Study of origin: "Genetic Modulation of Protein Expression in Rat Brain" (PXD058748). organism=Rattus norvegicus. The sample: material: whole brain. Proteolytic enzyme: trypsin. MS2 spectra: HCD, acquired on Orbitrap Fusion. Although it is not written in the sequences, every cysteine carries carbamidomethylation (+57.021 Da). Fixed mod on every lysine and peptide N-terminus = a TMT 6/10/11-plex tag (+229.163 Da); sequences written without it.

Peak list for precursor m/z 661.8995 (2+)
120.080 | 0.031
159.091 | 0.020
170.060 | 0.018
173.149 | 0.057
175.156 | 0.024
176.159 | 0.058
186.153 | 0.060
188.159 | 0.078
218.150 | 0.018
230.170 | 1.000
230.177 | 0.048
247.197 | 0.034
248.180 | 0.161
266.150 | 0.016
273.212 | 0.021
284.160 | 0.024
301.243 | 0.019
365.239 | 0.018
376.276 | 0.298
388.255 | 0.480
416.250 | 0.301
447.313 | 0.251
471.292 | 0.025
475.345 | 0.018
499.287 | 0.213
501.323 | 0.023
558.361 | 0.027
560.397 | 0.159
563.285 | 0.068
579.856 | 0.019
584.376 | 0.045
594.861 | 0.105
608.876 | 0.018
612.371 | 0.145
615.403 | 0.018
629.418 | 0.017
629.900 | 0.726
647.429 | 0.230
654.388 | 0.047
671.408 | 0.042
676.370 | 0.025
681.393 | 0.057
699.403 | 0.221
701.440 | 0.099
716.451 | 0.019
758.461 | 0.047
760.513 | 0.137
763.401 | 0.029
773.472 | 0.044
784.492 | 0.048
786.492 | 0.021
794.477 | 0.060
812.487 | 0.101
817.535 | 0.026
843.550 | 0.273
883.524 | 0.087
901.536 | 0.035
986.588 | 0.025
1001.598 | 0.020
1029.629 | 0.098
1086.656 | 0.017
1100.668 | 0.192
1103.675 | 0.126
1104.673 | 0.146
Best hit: WM[+15.9949]LSLAK
Assignment confidence: 99%
Modified residues: oxidation on M2
Error: +0.8 ppm
Bonds covered: 6 of 6
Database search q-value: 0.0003
From protein: 2',3'-cyclic-nucleotide 3'-phosphodiesterase (Cnp, P13233)
Neutral mass: 1321.784 Da
Marked peaks: 376.276 = y1 +K | 447.313 = y2 +A | 560.397 = y3 +L | 647.429 = y4 +S | 760.513 = y5 +L | 416.250 = b1 +W | 563.285 = b2 +M[+15.9949] | 676.370 = b3 +L | 763.401 = b4 +S | 629.418 = y4-18 | 843.550 = y6-64 | 499.287 = b2-64 | 612.371 = b3-64 | 699.403 = b4-64 | 812.487 = b5-64 | 883.524 = b6-64 | 388.255 = a1 | 629.900 = precursor-64^2 | 159.091 = imm W | 230.170 = tag ion